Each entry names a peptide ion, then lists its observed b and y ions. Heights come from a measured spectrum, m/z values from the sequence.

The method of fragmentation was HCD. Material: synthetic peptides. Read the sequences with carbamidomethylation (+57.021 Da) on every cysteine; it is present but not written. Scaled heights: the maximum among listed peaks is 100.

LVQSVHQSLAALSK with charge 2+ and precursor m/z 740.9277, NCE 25
147.113 13 y1
213.160 14 b2
234.145 39 y2
341.218 25 b3
347.229 18 y3
418.266 15 y4
428.250 13 b4
477.772 8 y9^2+
489.303 11 y5
527.319 12 b5
532.298 7 b10^2+
567.817 16 b11^2+
570.822 13 y11^2+
602.387 5 y6
624.359 3 b12^2+
634.852 94 y12^2+
664.378 22 b6
667.875 6 b13^2+
684.386 32 y13^2+
689.419 19 y7
792.436 17 b7
817.478 29 y8
879.468 5 b8
954.537 100 y9
992.552 10 b9
1053.605 18 y10
1063.589 19 b10
1134.627 35 b11
1140.637 41 y11
1247.711 31 b12
1268.696 16 y12
1334.743 8 b13

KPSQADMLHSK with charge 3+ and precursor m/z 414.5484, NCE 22
147.113 4 y1
186.106 6 y3^2+
221.126 6 b4^2+
226.155 7 b2
234.145 15 y2
242.648 6 y4^2+
256.645 4 b5^2+
308.168 30 y5^2+
313.187 2 b3
314.158 11 b6^2+
365.681 9 y6^2+
371.204 30 y3
379.679 2 b7^2+
401.200 5 y7^2+
441.246 15 b4
465.229 2 y8^2+
484.288 30 y4
504.750 8 b9^2+
508.745 10 y9^2+
512.283 9 b5
548.266 14 b10^2+
557.271 100 y10^2+
615.328 28 y5
627.310 38 b6
730.355 20 y6
758.350 15 b7
801.392 10 y7
871.434 4 b8
929.451 3 y8
1016.483 4 y9

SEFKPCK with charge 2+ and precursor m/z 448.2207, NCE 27
147.113 19 y1
217.082 70 b2
307.143 7 y2
340.183 43 y5^2+
364.150 6 b3
404.196 99 y3
404.705 10 y6^2+
532.291 28 y4
679.360 100 y5
749.329 7 b6
808.402 5 y6

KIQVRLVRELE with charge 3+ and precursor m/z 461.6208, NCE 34
148.060 4 y1
261.145 1 y2
457.775 1 y7^2+
507.309 6 y8^2+
571.338 51 y9^2+
627.880 100 y10^2+
645.357 1 y5
758.441 2 y6

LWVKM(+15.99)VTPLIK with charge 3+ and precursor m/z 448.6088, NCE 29
147.113 46 y1
235.670 14 y4^2+
260.197 43 y2
300.171 49 b2
337.688 1 b5^2+
373.281 9 y3
399.239 5 b3
409.246 2 y7^2+
437.746 8 b7^2+
470.334 100 y4
473.294 61 y8^2+
486.273 2 b8^2+
522.828 61 y9^2+
527.334 4 b4
571.381 19 y5
615.868 53 y10^2+
670.450 21 y6
674.369 7 b5
773.438 7 b6
817.485 45 y7
874.486 2 b7
945.580 14 y8
971.538 5 b8
1044.649 2 y9
1084.622 2 b9

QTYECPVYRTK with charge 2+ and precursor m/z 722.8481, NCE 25
147.113 4 y1
230.114 23 b2
248.160 7 y2
382.227 1 y6^2+
393.177 8 b3
404.262 19 y3
462.242 15 y7^2+
522.219 19 b4
526.763 6 y8^2+
567.325 22 y4
599.271 1 b9^2+
608.295 31 y9^2+
649.795 16 b10^2+
658.819 18 y10^2+
666.393 7 y5
682.250 10 b5
763.446 100 y6
878.371 3 b7
923.477 51 y7
1041.435 1 b8
1052.519 26 y8
1197.536 3 b9
1215.583 43 y9
1298.583 3 b10
1316.630 6 y10

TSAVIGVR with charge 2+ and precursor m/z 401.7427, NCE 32
175.119 50 y1
189.087 23 b2
222.650 1 y4^2+
260.124 13 b3
274.187 5 y2
331.209 50 y3
359.193 4 b4
444.293 98 y4
543.361 65 y5
614.398 100 y6
701.430 36 y7